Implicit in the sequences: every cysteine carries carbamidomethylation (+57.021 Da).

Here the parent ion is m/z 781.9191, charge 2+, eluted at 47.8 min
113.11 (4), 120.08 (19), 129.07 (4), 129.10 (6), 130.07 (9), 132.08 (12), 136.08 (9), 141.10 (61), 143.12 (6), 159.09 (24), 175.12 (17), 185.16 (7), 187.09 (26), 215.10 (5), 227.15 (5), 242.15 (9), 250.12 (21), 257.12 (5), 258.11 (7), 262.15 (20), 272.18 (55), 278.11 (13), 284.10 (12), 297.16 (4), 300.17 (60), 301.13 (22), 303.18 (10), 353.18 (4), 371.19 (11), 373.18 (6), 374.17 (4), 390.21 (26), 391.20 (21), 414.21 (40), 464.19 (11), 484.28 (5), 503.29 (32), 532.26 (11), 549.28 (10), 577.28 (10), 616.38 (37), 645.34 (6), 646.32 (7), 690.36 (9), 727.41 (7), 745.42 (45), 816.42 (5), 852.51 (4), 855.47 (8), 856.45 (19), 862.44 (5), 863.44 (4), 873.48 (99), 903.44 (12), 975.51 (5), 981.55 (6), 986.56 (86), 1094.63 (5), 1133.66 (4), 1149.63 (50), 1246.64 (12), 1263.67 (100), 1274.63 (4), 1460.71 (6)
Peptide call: LWNYLQELLQSR 99%
Monoisotopic mass: 1561.8253 Da | Observed mass: 1561.824 Da
Marked peaks:
175.12  y1
262.15  y2
390.21  y3
503.29  y4
616.38  y5
745.42  y6
873.48  y7
986.56  y8
1149.63  y9
1263.67  y10
300.17  b2
414.21  b3
577.28  b4
690.36  b5
373.18  y3-NH3
727.41  y6-H2O
855.47  y7-H2O
856.45  y7-NH3
1246.64  y10-NH3
272.18  a2
549.28  a4
242.15  internal LQ
250.12  internal NY-CO
258.11  internal QE
278.11  internal NY
301.13  internal WN
353.18  internal LQE-H2O
371.19  internal LQE
391.20  internal NYL
464.19  internal WNY
484.28  internal LQEL
136.08  immonium Y
159.09  immonium W

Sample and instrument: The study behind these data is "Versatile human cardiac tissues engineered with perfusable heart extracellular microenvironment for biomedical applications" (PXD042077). This one is from Sus scrofa domesticus. The peptides result from digestion with trypsin. Mass spectrometer Q Exactive HF, fragmentation HCD.